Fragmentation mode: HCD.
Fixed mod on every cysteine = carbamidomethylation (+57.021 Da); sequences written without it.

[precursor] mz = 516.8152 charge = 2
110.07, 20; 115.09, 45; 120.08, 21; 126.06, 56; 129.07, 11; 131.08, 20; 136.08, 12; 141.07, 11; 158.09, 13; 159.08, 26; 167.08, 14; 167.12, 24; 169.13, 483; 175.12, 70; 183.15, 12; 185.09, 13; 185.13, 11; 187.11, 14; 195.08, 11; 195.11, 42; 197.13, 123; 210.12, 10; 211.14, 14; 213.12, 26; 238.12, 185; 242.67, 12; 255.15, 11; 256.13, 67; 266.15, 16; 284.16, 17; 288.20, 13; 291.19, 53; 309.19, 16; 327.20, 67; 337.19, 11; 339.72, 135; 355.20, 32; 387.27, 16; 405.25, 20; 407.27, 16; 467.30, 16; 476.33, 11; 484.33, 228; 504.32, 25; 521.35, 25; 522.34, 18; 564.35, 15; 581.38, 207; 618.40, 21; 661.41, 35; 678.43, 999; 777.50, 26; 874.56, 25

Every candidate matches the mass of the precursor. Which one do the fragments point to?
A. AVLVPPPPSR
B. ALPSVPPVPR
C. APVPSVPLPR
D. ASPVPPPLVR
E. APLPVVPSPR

Candidate D. Counting the matched b and y ions gives 1 for A, 2 for B, 3 for C, 12 for D and 1 for E.

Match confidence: confident, 99%
Interpreted peaks: y6 (678.43), int(PV-CO) (169.13), y4 (484.33), y5 (581.38), b3-H2O (238.12), y6++ (339.72), int(PV) (197.13), y1 (175.12), b3 (256.13), a4 (327.20), y5++ (291.19), int(PP) (195.11), y6-NH3 (661.41), b4 (355.20), b2 (159.08), y7 (777.50), int(PPPLV) (504.32), y8 (874.56), int(PP-CO) (167.12), a2 (131.08), int(PPPL) (405.25), int(SPV) (284.16), int(PPLV) (407.27), y4-NH3 (467.30), int(SPV-H2O) (266.15), y3 (387.27), y5-NH3 (564.35), int(SP-H2O) (167.08), int(PL) (211.14), int(SP) (185.09), y1-NH3 (158.09), int(PL-CO) (183.15), b4-H2O (337.19), b2-H2O (141.07)